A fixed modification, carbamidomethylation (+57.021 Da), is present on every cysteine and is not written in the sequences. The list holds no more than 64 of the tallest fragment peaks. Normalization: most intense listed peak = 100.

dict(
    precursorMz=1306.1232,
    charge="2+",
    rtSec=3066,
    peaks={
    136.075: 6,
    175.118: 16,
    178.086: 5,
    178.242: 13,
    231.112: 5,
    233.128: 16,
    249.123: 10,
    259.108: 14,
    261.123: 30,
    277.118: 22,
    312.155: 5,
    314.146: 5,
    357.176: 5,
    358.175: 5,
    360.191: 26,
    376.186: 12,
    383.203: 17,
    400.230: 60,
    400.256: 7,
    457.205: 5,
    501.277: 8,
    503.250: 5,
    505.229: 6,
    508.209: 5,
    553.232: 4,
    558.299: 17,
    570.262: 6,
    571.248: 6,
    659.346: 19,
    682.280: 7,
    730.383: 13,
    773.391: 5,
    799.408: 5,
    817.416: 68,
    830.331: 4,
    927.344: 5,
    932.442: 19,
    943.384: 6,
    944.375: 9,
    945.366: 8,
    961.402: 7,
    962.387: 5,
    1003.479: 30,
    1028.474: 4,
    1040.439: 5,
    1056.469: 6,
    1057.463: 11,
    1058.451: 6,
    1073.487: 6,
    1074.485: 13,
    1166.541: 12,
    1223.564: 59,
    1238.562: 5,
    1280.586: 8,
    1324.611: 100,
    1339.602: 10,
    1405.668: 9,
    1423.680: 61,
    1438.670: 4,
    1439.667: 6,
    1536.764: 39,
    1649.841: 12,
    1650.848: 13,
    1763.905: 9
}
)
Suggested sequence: unidentified
Precursor neutral mass: 2610.232 Da

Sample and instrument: The sample was sourced from Prevotella intermedia ATCC 25611 = DSM 20706. Sample details: strain: ATCC 25611; medium: brain-heart infusion and tryptic soy broth with hemin, vitamin K and cysteine; time: 24 h growth. The protein sample was treated with trypsin for digestion. Data acquired on Orbitrap Fusion Lumos.